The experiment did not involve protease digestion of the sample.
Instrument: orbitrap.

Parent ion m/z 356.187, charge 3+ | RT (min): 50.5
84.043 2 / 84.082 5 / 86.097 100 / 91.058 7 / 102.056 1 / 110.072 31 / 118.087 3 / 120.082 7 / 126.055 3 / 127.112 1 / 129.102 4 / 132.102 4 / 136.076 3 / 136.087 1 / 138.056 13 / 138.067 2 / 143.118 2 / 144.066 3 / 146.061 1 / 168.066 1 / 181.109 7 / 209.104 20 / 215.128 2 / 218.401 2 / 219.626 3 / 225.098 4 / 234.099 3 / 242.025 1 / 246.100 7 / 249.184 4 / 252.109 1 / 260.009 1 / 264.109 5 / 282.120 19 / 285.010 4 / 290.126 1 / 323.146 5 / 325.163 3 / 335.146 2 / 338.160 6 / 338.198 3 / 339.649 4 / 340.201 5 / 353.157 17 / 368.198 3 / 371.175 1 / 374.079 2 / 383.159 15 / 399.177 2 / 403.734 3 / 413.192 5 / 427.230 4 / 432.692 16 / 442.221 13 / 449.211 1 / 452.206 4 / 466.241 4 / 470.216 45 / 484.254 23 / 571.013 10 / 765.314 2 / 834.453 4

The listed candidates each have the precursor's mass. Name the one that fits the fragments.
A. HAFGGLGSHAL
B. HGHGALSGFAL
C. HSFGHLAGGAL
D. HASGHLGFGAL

(A)
The b and y ions that match come to 7 for A, 1 for B, 2 for C and 3 for D.

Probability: 0.99
Peak assignments:
ion	m/z
imm(L/I)	86.097
b5	470.216
imm(H)	110.072
y5	484.254
b2	209.104
int. GSH	282.120
int. GSHA	353.157
a5	442.221
a2	181.109
imm(F)	120.082
b3-H2O	338.160
y3	340.201
b4	413.192
int. GSH-H2O	264.109
y5-H2O	466.241
int. SH	225.098
y4	427.230
b5-H2O	452.206
y1	132.102